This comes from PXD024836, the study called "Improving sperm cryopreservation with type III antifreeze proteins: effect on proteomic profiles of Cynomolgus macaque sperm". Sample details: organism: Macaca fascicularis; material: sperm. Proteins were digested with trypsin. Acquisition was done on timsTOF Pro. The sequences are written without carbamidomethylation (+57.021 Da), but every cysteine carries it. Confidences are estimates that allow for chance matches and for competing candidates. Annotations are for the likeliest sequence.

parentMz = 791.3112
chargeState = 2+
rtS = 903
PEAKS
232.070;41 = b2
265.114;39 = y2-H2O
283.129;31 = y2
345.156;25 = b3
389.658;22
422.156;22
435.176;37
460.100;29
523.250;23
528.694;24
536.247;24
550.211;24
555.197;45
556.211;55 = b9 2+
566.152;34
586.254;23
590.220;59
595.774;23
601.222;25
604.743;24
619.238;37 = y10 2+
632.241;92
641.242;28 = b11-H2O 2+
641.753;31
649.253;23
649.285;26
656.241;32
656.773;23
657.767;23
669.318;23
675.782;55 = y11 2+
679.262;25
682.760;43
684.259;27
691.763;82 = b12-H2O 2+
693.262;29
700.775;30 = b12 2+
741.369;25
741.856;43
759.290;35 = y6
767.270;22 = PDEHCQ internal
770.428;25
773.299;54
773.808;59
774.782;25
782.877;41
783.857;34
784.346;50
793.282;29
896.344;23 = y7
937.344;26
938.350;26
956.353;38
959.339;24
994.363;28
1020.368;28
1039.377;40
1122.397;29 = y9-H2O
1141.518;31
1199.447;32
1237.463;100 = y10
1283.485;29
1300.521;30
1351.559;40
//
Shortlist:
- ACLPDEHCQSTTY: very strong
Monoisotopic mass: 1580.6235 Da
Mass error: -9.9 ppm
Share of listed intensity explained: 28%
Bonds covered: 7 of 12
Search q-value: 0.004
Cleavage: one end was not made by the enzyme
Residues whose order the peaks leave open: A1-C2, P4-E6, C8-Q9, S10-T11